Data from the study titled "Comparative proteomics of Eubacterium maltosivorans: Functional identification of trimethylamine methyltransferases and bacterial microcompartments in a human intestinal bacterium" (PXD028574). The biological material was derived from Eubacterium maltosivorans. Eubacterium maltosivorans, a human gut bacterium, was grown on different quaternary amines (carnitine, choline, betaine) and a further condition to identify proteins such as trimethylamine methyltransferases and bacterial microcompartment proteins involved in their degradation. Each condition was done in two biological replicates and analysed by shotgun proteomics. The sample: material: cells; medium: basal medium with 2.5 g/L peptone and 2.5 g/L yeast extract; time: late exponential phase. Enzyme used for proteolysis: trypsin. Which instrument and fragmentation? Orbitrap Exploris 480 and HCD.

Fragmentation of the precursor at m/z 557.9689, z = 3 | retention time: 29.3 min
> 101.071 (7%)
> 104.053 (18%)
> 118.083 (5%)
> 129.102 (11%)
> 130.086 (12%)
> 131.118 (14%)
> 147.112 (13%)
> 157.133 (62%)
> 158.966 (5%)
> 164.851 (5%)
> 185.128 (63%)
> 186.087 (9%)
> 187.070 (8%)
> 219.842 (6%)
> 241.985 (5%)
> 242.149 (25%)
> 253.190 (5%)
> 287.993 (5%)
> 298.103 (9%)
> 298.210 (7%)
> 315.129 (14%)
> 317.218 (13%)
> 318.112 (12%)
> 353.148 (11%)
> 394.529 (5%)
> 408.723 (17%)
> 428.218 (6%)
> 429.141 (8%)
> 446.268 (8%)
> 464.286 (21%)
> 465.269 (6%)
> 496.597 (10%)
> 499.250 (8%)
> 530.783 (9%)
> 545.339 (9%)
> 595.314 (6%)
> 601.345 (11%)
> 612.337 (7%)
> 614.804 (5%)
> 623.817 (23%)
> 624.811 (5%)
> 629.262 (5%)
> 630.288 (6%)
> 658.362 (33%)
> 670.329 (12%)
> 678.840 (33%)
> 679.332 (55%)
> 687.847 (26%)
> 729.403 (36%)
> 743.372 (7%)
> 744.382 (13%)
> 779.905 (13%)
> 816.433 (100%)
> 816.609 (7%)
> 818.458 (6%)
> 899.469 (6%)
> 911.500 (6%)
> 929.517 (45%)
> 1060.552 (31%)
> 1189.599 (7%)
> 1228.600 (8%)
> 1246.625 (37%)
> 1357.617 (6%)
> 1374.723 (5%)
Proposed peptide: IAIQGEMLSAGHFGIK (very high)
Modified residues: none
Chemical formula: C75H122N20O21S
Calculated monoisotopic mass: 1670.8814 Da
Bond coverage: 14 of 15
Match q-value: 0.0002
Organism: Eubacterium maltosivorans
Residues whose order the peaks leave open: G14-I15
Marked peaks:
imm Q 101.071
imm M 104.053
y1-H2O 129.102
y1-NH3 130.086
y1 147.112
a2 157.133
b2 185.128
internal QG 186.087
internal GE 187.070
internal IQ 242.149
b3 298.210
internal QGE 315.129
y3 317.218
internal GEM 318.112
y8++ 408.723
y4 464.286
y9++ 465.269
y14+++ 496.597
y10++ 530.783
y11++ 595.314
y5 601.345
b6 612.337
y12-H2O++ 614.804
y12++ 623.817
y6 658.362
y13-H2O++ 678.840
y13-NH3++ 679.332
y13++ 687.847
y7 729.403
b7 743.372
y14++ 744.382
y15++ 779.905
y8 816.433
y9-H2O 911.500
y9 929.517
y10 1060.552
y11 1189.599
y12-H2O 1228.600
y12 1246.625